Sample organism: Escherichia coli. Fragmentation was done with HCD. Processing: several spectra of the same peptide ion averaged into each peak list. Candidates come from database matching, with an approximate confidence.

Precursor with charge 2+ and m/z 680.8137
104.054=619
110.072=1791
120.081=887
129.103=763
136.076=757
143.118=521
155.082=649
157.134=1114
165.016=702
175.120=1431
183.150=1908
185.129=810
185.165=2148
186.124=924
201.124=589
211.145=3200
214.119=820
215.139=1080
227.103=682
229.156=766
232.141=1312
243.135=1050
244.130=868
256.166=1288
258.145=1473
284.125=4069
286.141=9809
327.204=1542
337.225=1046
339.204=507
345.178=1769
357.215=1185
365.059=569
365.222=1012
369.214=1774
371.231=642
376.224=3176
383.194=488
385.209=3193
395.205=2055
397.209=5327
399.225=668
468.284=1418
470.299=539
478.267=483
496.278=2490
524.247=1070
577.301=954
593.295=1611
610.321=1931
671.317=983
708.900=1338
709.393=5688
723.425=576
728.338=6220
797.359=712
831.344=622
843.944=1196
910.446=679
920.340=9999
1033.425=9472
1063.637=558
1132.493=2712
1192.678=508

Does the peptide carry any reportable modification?
Yes. Present: dioxidation on C6.

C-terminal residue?
Arginine (R).

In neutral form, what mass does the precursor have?
1359.613 Da, calculated as (m/z − 1.00728) × 2.

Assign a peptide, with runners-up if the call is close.
GDIVLC(diox)GFEYGR
Reliability: 0.99

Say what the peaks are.
120.08	F immonium
136.08	Y immonium
175.12	y1
232.14	y2
258.15	a3
286.14	b3
357.22	a4
385.21	b4
395.21	y3
524.25	y4
671.32	y5
728.34	y6

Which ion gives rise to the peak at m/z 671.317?
The ion observed at m/z 671.317 is y5. It represents the last 5 residues (FEYGR), charge 1+.

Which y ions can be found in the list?
y1, y2, y3, y4, y5 and y6.